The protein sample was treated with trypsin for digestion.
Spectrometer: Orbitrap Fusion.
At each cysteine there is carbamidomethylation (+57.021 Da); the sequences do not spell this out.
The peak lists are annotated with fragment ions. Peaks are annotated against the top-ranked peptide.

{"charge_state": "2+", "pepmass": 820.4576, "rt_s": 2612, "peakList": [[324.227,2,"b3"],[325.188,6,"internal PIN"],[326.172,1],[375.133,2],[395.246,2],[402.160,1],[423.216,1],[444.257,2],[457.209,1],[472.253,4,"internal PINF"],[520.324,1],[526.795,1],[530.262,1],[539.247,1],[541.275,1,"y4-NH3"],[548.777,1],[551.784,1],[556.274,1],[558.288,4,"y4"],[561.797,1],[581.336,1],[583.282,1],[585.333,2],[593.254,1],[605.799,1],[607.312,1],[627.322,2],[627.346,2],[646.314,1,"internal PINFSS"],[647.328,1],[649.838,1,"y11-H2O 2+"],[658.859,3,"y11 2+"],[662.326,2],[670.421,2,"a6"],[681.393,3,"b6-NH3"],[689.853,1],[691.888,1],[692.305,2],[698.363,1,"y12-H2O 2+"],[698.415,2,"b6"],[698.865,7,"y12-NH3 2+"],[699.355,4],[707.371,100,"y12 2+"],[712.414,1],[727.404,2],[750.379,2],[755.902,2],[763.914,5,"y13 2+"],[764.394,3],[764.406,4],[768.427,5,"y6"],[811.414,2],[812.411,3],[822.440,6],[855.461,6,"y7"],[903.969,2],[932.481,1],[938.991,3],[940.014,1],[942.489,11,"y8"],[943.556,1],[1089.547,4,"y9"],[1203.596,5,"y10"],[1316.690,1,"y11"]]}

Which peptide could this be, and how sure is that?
{"LLPINFSSPLYTFK": "99%"}

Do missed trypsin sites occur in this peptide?
No missed sites.

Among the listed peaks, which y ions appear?
y4, y6, y7, y8, y9, y10, y11, y12 and y13.

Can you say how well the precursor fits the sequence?
The m/z calculates to 820.4583, so the error is -0.9 ppm.